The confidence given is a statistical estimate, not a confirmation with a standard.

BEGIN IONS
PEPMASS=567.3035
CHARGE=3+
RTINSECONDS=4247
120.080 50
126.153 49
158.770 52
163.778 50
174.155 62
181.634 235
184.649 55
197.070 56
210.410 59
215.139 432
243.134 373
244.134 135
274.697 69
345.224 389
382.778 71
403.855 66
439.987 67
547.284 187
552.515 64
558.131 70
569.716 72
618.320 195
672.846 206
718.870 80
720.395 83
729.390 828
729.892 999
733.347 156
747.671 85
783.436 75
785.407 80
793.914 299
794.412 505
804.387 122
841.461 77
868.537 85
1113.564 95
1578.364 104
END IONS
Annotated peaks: {"y3 +IGR": 345.224, "y5 +SD": 547.284, "y6 +A": 618.320, "y7 +D": 733.347, "y8 +A": 804.387, "y13(2+)": 672.846, "y14(2+) +I": 729.390, "y15(2+) +E": 793.914, "b2 +LE": 243.134, "b7": 783.436, "a2": 215.139, "y14(2+) M+1": 729.892, "y15(2+) M+1": 794.412}
Sequence: LEISRPSLADASDIGR
Estimated probability: 99%
Modified residues: none | Molecular formula: C71H122N22O26 | Mass error: -0.8 ppm | Matched intensity: 71% | Observed mass: 1698.889 Da | Stretches of unproven order: S4-S7, S12-D13, I14-R16

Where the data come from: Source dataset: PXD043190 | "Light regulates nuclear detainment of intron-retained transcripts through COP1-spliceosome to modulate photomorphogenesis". Species sampled: Arabidopsis thaliana. Sample conditions: genotype: DCS2 overexpression (YFP tag); treatment: immunoprecipitation bait DCS2 (YFP tag). The proteins had been digested by trypsin. The spectra come from Orbitrap Fusion, and fragmentation was by HCD.